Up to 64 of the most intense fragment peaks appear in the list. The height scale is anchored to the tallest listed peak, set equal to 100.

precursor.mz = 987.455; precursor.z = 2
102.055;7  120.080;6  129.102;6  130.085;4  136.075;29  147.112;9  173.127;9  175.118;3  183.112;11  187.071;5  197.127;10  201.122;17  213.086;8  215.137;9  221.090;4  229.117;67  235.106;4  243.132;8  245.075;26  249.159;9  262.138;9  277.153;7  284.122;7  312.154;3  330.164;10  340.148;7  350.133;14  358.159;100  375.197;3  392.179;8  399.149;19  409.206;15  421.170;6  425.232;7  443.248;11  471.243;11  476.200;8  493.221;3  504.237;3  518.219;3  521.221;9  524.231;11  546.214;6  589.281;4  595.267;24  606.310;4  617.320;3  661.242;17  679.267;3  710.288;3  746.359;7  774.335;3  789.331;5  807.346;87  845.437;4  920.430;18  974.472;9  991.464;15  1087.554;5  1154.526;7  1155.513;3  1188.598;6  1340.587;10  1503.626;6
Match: LDEIYGEYALPDADFDK, 0.99
Monoisotopic mass: 1972.8942 Da
Share of listed intensity explained: 84%
Bonds covered: 14 of 16
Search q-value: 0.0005
Observed mass: 1972.895 Da
Residues whose order the peaks leave open: L1-D2, G6-E7
Fragment matches: b3 at 358.159; y7 at 807.346; b2 at 229.117; immonium Y at 136.075; int DE at 245.075; y5 at 595.267; int PDAD at 399.149; y8 at 920.430; int PDADFD at 661.242; a2 at 201.122; y9 at 991.464; y3 at 409.206; int YGE at 350.133; b4 at 471.243; y4 at 524.231; a4 at 443.248; y12 at 1340.587; a3 at 330.164; int EI-CO at 215.137; int IY-CO at 249.159; int DEIY at 521.221; y1 at 147.112; y2 at 262.138; int PD at 213.086; y3-NH3 at 392.179; int EI at 243.132; immonium E at 102.055; b3-H2O at 340.148; y10 at 1154.526; int IY at 277.153; int PDA at 284.122; int PDADF at 546.214; int GEYA at 421.170; immonium F at 120.080; y1-H2O at 129.102; y7-H2O at 789.331; int GE at 187.071; int YG at 221.090; int YA at 235.106; y1-NH3 at 130.085; y6 at 710.288

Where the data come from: Digestion enzyme: trypsin. MS instrument: Q Exactive. Charge deconvolution was applied to those fragments whose charge was readable.